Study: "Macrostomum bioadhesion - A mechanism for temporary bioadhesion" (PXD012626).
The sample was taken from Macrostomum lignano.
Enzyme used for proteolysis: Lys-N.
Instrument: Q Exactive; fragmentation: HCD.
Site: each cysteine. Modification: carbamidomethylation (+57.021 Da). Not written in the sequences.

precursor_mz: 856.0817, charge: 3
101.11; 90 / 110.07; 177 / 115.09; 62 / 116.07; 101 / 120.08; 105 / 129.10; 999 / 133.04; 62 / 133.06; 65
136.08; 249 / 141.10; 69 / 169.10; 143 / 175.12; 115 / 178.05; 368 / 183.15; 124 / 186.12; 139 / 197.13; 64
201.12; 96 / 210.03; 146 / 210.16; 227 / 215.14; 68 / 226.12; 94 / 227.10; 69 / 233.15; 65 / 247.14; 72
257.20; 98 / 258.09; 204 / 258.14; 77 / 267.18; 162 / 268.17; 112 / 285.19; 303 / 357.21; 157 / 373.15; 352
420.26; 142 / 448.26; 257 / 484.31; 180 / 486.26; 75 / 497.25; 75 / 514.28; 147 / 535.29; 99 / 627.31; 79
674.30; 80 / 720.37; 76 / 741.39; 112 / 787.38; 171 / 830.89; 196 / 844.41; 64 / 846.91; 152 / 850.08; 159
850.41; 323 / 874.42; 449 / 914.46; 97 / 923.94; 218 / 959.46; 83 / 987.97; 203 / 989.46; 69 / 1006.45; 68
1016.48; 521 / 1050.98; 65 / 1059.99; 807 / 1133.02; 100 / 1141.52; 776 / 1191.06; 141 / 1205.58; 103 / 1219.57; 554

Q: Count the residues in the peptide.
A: Residues: 25.

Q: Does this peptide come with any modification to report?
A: No, none to report.

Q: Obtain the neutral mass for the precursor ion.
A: That works out to 2565.223 Da: (m/z − 1.00728) × 3.

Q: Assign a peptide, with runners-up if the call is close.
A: KGVYSGGAWSGSGNRIDSICPANGR
Reliability: 99%

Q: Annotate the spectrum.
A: 1059.99 (y21(2+)), 1141.52 (y22(2+)), 1219.57 (y24(2+)), 1016.48 (y20(2+)), 874.42 (y8), 850.41 (precursor-NH3(3+)), 285.19 (b3), 448.26 (b4), 136.08 (immonium Y), 923.94 (y17(2+)), 258.09 (int. CP), 987.97 (y19(2+)), 830.89 (y16(2+)), 267.18 (b3-H2O), 850.08 (precursor-H2O(3+)), 846.91 (b17(2+)), 514.28 (y5), 169.10 (b2-NH3), 420.26 (a4), 1191.06 (y23(2+)), 186.12 (b2), 175.12 (y1), 268.17 (b3-NH3), 1133.02 (y22-NH3(2+)), 535.29 (b5), 257.20 (a3), 201.12 (int. SI), 101.11 (a1), 959.46 (y18(2+)), 674.30 (y6), 720.37 (b8), 497.25 (b10(2+)), 989.46 (y9), 1050.98 (y21-H2O(2+)), 133.04 (immonium C(cam))